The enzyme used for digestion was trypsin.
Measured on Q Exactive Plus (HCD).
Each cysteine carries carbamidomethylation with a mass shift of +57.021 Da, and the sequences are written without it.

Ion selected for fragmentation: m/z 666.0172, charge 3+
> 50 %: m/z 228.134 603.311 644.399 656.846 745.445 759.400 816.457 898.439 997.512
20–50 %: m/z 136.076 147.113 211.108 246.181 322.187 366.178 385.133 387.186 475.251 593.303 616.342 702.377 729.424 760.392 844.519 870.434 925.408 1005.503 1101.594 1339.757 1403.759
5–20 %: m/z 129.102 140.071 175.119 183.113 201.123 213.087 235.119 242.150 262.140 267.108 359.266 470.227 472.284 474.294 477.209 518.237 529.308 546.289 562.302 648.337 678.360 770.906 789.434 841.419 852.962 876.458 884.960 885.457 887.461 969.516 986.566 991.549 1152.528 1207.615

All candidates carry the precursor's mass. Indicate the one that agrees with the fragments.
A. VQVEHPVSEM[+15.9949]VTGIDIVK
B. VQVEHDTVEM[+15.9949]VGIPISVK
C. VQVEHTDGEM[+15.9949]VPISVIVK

It's A: VQVEHPVSEM[+15.9949]VTGIDIVK. Match counts for b and y ions: 19 for A, 8 for B and 9 for C.

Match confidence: 0.99
Annotated peaks:
ion	m/z
y7	745.45
b2	228.13
y6	644.40
y8	844.52
b2-NH3	211.11
int. VEH	366.18
y1	147.11
y13	1403.76
int. TGID	387.19
y2	246.18
b5	593.30
y13 2+	702.38
b9	1005.50
y1-H2O	129.10
y16 2+ 13C	885.46
y3	359.27
b7	789.43
y4	474.29
b10	1152.53
y16 2+	884.96
y16-CH4SO 2+	852.96
y14 2+	770.91
y11	1207.62
b8	876.46
y9	991.55